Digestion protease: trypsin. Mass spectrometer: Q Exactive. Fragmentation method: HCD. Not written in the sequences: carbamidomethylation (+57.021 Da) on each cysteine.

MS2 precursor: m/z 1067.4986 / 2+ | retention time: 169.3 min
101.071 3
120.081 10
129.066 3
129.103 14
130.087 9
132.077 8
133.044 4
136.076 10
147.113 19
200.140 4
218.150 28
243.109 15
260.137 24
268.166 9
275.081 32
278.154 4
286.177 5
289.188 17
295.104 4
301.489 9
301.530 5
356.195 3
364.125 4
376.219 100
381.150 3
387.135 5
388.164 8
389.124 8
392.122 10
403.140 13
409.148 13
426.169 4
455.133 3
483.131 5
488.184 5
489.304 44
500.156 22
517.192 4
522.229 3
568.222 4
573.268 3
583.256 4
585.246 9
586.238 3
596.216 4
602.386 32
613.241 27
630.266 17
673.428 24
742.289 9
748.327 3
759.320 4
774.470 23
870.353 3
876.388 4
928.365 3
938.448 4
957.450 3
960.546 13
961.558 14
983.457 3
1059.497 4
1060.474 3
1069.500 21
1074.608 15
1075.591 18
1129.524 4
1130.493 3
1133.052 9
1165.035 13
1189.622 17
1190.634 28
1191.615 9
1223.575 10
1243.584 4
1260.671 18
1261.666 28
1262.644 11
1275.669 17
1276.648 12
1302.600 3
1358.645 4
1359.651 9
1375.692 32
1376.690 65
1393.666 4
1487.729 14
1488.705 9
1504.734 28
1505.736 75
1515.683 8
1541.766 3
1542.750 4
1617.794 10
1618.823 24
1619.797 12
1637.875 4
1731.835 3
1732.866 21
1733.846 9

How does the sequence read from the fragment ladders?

With m/z 1067.4986 and charge 2+, the precursor has a neutral mass of 2132.983 Da.

Reading the y ions from the C-terminus, with water plus a proton (19.018) as the start:
y1 147.113: +128.095 = K
y2 218.150: +71.037 = A
y3 289.188: +71.038 = A
y4 376.219: +87.031 = S
y5 489.304: +113.085 = L/I
y6 602.386: +113.082 = L/I
y7 673.428: +71.042 = A
y8 774.470: +101.042 = T
y9 960.546: +186.076 = W
y10 1074.608: +114.062 = N
y11 1189.622: +115.014 = D
y12 1260.671: +71.049 = A
y13 1375.692: +115.021 = D
y14 1504.734: +129.042 = E
From the final y ion to the full peptide (MH+): 629.26 = an unresolved gap

The b series is read from the N-terminus and starts from a proton (1.007):
b? 129.066: +128.059 = a gap (could be Q, or A + G, in either order)
b? 243.109: +114.043 = N
b? 403.140: +160.031 = C(+57.02)
b? 517.192: +114.052 = N
b? 630.266: +113.074 = L/I
b? 759.320: +129.054 = E

The steps fix [128.059 Da]NCNLEDADNWTALLSAAK, where a mass stands for residues that they leave open. Leu and Ile weigh the same, so both are written L.

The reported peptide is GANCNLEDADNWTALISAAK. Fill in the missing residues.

GA accounts for the 128.059 gap (calc. 128.059).
Peptide mass: 2132.980 Da (calculated).

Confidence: 0.99
Explained peaks: 101.071 a2; 129.066 b2; 129.103 y1-H2O; 130.087 y1-NH3; 133.044 imm. C(cam); 147.113 y1; 200.140 y2-H2O; 218.150 y2; 243.109 b3; 268.166 int. TAL-H2O; 275.081 int. NC; 286.177 int. TAL; 289.188 y3; 376.219 y4; 388.164 int. CNL; 389.124 int. NCN; 403.140 b4; 489.304 y5; 500.156 b5-NH3; 517.192 b5; 602.386 y6; 613.241 b6-NH3; 630.266 b6; 673.428 y7; 742.289 b7-NH3; 759.320 b7; 774.470 y8; 960.546 y9; 961.558 y9 13C; 1074.608 y10; 1189.622 y11; 1260.671 y12; 1261.666 y12 13C; 1358.645 y13-NH3; 1375.692 y13; 1487.729 y14-NH3; 1504.734 y14; 1617.794 y15; 1731.835 y16